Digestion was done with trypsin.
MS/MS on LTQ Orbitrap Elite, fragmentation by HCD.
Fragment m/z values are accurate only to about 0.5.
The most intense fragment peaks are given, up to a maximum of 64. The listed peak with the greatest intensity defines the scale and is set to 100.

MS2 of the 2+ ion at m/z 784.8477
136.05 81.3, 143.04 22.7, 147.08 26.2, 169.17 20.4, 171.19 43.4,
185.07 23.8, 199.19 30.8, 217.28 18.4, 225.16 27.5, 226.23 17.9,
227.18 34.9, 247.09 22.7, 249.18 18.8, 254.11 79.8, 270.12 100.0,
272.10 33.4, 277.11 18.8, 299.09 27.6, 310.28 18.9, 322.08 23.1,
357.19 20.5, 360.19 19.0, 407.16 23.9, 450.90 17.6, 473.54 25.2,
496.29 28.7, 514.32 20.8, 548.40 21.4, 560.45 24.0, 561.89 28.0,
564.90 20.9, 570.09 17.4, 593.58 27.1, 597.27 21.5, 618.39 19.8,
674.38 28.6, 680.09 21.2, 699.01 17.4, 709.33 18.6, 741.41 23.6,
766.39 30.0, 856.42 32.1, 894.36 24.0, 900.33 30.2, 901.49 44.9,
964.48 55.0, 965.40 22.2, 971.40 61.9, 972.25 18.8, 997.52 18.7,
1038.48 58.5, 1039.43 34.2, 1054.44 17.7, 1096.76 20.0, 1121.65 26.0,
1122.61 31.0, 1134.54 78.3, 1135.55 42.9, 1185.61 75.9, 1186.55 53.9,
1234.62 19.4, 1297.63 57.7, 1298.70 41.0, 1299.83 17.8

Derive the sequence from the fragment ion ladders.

Precursor neutral mass is 1567.681 Da (m/z 784.8477, charge state 2+).

The y series goes from the C-terminus, and its starting value is water plus a proton (19.018):
y1 147.08: +128.06 = K/Q
y2 310.28: +163.20 = Y
y3 496.29: +186.01 = W
y4 597.27: +100.98 = T
y6 741.41: +144.14 = a gap that could be G + S
y7 856.42: +115.01 = D
y8 971.40: +114.98 = D
y9 1134.54: +163.14 = Y
y10 1297.63: +163.09 = Y
MH+ exceeds the last y ion by 271.06, corresponding to a gap that could be D + R

These steps get as far as [271.06]YYDD[144.14]TWY(K/Q), leaving the gaps open.

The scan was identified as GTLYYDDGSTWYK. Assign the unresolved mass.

- GTL: calculated 271.153, observed 271.06
- GS: calculated 144.053, observed 144.14
The whole peptide comes to 1567.683 Da, against 1567.681 measured.

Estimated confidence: 0.99
Interpreted peaks: Imm-Y 136.05; y1 147.08; b3-H2O 254.11; b3 272.10; y2 310.28; y3 496.29; y4 597.27; y6 741.41; y7 856.42; y8 971.40; y8 13C 972.25; y9 1134.54; y9 13C 1135.55; y10 1297.63; y10 13C 1298.70